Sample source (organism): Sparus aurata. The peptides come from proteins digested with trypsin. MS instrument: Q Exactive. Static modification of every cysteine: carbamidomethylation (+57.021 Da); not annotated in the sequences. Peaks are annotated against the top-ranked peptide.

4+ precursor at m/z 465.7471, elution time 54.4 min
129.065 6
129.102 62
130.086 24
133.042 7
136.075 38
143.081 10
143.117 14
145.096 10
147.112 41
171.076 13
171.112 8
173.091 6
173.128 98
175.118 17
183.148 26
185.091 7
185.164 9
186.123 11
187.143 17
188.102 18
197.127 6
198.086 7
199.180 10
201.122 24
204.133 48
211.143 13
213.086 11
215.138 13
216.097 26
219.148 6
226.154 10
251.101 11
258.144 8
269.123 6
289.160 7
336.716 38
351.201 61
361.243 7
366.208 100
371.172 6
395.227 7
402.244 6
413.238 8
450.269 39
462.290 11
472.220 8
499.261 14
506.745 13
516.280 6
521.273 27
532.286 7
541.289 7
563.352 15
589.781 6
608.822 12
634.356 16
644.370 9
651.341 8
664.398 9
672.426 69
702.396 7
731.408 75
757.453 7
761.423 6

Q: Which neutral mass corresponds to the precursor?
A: 1858.959 Da, from (m/z − 1.00728) × 4.

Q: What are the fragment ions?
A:
  129.102 y1-18
  130.086 y1-17
  133.042 immonium C(cam)
  147.112 y1
  186.123 y2-18
  188.102 a2
  198.086 b2-18
  204.133 y2
  216.097 b2
  269.123 b3-18
  351.201 y3
  450.269 y4
  506.745 b9^2
  563.352 y5
  589.781 b11-18^2
  634.356 y12-18^2
  664.398 y6

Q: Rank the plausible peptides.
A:
1. NTACKPKPDPSTLVFGK, probability 99%